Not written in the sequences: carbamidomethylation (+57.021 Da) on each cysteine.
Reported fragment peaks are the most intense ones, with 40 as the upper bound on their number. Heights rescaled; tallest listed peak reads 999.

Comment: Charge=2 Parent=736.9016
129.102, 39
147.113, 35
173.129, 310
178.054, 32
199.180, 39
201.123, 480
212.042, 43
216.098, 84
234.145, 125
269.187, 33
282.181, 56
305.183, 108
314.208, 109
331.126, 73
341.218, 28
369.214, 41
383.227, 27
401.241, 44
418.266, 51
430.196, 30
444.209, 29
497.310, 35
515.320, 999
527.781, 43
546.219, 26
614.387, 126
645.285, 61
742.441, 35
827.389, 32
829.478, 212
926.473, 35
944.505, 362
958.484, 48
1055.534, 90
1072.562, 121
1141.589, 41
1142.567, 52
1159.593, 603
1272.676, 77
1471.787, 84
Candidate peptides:
- SLISQDSQVPLASK [0.99]
Mods: none
Molecular formula: C63H109N17O23
Monoisotopic mass: 1471.7882 Da
Precursor error: +0.3 ppm
Bonds covered: 12 of 13
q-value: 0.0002
From protein: Inner centromere protein (Incenp, Q9WU62)
Position in protein: 284-297
Assigned peaks: 515.320 (y(5)), 1159.593 (y(11)), 201.123 (b(2)), 944.505 (y(9)), 173.129 (a(2)), 829.478 (y(8)), 614.387 (y(6)), 234.145 (y(2)), 1072.562 (y(10)), 314.208 (b(3)), 305.183 (y(3)), 1055.534 (b(10)), 216.098 (int. SQ), 1272.676 (y(12)), 331.126 (int. SQD), 282.181 (int. PLA), 1142.567 (y(11)-NH3), 418.266 (y(4)), 958.484 (b(9)), 401.241 (b(4)), 527.781 (y(10)-H2O++), 369.214 (int. PLAS), 1141.589 (y(11)-H2O), 129.102 (y(1)-H2O), 497.310 (y(5)-H2O), 742.441 (y(7)), 147.113 (y(1)), 430.196 (int. DSQV), 444.209 (int. ISQD), 383.227 (b(4)-H2O)

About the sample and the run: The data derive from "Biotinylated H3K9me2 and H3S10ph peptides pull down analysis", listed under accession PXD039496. Taxonomy: Mus musculus. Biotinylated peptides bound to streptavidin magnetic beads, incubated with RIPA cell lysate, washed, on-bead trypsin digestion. Sample details: strain: EGFP-SSC cell line; material: spermatogonial stem cell lysate; treatment: H3S10ph peptide bait; time: 48 h differentiation co-culture; extract: biotin-streptavidin peptide pull-down, on-bead digest. Proteolytic enzyme: trypsin. The mass spectrometer was Orbitrap Fusion Lumos. Peaks come from MaxQuant's processed lists, in which most multiply charged fragments are given as 1+.